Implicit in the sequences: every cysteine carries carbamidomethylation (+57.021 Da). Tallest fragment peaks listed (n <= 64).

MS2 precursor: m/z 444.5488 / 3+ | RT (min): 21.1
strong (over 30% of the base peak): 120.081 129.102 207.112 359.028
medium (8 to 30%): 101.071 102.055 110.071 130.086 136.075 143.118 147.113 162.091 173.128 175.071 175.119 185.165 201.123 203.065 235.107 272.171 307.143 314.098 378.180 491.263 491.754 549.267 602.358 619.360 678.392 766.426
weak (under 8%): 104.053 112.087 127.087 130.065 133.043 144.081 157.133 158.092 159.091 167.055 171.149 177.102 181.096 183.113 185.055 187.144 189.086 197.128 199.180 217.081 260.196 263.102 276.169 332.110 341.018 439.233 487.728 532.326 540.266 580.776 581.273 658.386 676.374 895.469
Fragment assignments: 147.113 (y1 +K), 307.143 (y2 +C), 378.180 (y3 +A), 491.263 (y4 +L), 619.360 (y5 +K), 766.426 (y6 +F), 895.469 (y7 +E), 491.754 (y8++ +S), 549.267 (y9++ +D), 235.107 (b2 +SF), 129.102 (y1-H2O), 130.086 (y1-NH3), 439.233 (y7-H2O++), 540.266 (y9-H2O++), 207.112 (a2), 175.071 (internal-DS-CO), 185.055 (internal-DS-H2O), 189.086 (internal-SE-CO), 203.065 (internal-DS), 217.081 (internal-SE), 263.102 (internal-FD), 276.169 (internal-FK), 314.098 (internal-DSE-H2O), 332.110 (internal-DSE), 102.055 (imm. E), 120.081 (imm. F), 133.043 (imm. C(cam))
Sequences that fit:
- SFDSEFKLACK: confident, 99%
Elemental formula: C59H90N14O19S
Monoisotopic mass: 1330.6227 Da
Bond coverage: 9 of 10
From protein: Cytoplasmic dynein 1 heavy chain 1 (DYNC1H1, Q14204)
Organism: Homo sapiens
Observed mass: 1330.625 Da

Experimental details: The biological material was derived from Homo sapiens. Sample details: material: extracellular vesicles from monocyte-derived macrophages. Peptides were produced with trypsin as the protease. How were the ions fragmented? By HCD.